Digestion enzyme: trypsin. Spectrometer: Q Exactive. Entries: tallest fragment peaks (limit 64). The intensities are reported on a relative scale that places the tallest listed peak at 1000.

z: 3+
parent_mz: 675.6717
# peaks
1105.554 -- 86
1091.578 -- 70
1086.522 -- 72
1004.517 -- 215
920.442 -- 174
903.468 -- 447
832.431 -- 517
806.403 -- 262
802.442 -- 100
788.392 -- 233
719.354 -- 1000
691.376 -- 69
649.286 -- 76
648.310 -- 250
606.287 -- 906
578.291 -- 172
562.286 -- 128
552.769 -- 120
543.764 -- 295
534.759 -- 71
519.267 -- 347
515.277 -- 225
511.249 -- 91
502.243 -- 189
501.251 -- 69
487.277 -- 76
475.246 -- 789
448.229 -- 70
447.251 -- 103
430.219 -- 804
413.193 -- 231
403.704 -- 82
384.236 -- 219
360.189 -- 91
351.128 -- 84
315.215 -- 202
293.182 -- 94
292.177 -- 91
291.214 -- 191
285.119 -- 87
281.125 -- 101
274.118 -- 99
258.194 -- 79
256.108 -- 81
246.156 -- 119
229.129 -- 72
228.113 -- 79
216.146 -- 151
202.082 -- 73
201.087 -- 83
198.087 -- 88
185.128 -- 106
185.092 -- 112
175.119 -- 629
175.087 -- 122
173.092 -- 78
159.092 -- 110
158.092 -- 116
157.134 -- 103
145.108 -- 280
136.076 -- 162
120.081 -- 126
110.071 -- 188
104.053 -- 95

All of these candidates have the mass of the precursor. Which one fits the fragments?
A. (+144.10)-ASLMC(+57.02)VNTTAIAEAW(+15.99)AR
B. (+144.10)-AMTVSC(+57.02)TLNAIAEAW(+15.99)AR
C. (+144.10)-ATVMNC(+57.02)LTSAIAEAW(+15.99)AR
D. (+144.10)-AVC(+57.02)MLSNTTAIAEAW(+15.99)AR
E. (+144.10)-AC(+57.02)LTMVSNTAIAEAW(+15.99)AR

Answer: D ((+144.10)-AVC(+57.02)MLSNTTAIAEAW(+15.99)AR).

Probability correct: 0.90
Peak identities: 104.05 imm M | 145.11 whole tag | 157.13 internal-AI-CO | 158.09 y1-NH3 | 159.09 imm W | 173.09 internal-TA | 175.12 y1 | 185.13 internal-AI | 201.09 internal-AE | 202.08 internal-SN | 216.15 b1 | 229.13 y2-NH3 | 246.16 y2 | 274.12 internal-AW(+15.99) | 315.22 b2 | 430.22 y3-H2O | 447.25 a3 | 448.23 y3 | 475.25 b3 | 502.24 y4-NH3 | 519.27 y4 | 578.29 a4 | 606.29 b4 | 648.31 y5 | 719.35 y6 | 788.39 b6-H2O | 806.40 b6 | 832.43 y7 | 903.47 y8 | 920.44 b7 | 1004.52 y9 | 1105.55 y10